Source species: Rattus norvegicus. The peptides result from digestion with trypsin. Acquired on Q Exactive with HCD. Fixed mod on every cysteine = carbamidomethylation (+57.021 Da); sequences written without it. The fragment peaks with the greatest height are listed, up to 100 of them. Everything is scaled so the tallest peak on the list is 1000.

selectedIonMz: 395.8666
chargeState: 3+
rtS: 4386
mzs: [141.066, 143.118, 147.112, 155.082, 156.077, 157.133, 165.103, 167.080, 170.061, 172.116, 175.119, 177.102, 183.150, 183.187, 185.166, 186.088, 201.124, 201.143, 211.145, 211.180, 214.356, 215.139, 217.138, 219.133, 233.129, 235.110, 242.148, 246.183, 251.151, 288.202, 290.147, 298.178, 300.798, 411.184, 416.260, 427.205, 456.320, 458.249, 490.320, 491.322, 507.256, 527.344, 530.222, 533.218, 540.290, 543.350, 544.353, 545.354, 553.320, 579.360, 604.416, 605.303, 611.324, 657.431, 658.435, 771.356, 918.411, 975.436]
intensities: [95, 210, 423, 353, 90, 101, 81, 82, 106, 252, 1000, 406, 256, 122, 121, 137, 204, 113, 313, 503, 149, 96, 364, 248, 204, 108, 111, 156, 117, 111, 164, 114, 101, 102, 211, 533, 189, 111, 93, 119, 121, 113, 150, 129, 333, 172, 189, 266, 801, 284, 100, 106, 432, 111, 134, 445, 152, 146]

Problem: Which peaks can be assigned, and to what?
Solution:
175.119  y1 +R
290.147  y2 +D
427.205  y3 +H
540.290  y4 +L
611.324  y5 +A
771.356  y6 +C
918.411  y7 +F
975.436  y8 +G
211.145  b2 +LP
183.150  a2
533.218  PGFCA internal

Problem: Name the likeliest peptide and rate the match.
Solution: {"LPGFCALHDR": "very high"}

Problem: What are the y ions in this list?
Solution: y1, y2, y3, y4, y5, y6, y7 and y8.

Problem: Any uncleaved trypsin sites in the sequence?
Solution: No missed sites.

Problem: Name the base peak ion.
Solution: m/z 175.119 corresponds to y1, i.e. the last residue (R), charge 1+.

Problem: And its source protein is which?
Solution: LLGL scribble cell polarity complex component 2 (Llgl2, A0A8I5Y153), residues 209 to 218.